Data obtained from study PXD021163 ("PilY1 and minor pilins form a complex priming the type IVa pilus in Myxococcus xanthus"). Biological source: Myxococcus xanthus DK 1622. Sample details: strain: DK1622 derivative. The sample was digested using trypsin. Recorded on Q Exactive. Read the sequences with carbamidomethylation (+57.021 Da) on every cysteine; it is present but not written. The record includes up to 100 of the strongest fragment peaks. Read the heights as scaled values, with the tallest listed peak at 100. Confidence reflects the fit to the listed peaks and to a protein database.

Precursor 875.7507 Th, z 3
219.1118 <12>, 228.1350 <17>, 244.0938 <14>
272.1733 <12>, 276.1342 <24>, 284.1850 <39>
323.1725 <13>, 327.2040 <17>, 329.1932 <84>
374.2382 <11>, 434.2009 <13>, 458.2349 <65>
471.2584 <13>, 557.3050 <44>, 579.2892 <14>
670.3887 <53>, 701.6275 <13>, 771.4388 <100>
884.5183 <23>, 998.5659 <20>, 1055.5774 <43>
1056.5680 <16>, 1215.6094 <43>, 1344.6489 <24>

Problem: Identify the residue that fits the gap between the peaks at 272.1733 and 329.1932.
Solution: A gap of 57.0199 fits glycine (G), residue mass 57.0215.

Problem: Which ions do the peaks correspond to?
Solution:
ion	m/z
y2	272.1733
y3	329.1932
y4	458.2349
y5	557.3050
y6	670.3887
y7	771.4388
y8	884.5183
y9	998.5659
y10	1055.5774
y11	1215.6094
y12	1344.6489
b4	434.2009
internal FA	219.1118
internal NL	228.1350
internal QD	244.0938
internal FQ	276.1342

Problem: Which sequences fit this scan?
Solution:
1) ASFQSWQDIFAECGNLTLVEGPR 99%